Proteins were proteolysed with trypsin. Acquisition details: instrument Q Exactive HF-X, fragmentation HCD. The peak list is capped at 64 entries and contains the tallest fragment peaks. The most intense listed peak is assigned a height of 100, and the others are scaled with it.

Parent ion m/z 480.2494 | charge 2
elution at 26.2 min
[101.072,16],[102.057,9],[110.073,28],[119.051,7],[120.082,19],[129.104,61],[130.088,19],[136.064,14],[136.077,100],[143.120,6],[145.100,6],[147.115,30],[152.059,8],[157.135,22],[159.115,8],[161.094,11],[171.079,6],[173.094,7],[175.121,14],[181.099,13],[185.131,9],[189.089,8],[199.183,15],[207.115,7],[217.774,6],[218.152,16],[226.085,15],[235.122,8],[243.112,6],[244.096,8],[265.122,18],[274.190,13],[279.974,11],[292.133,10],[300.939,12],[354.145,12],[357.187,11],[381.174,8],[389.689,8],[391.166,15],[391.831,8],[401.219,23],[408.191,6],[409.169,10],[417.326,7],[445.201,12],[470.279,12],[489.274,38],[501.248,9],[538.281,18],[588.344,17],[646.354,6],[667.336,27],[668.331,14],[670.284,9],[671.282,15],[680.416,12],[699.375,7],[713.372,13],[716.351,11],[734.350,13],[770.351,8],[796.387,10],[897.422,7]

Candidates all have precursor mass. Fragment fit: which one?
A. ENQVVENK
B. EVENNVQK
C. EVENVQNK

Candidate A. b and y ions matched in the spectrum: 4 for A, 1 for B and 1 for C.

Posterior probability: 95%
Interpreted peaks:
129.104: y_1-H2O
489.274: y_4
147.115: y_1
130.088: y_1-NH3
588.344: y_5
101.072: imm. Q
226.085: b_2-H2O
354.145: b_3-H2O
102.057: a_1
244.096: b_2
699.375: y_6-NH3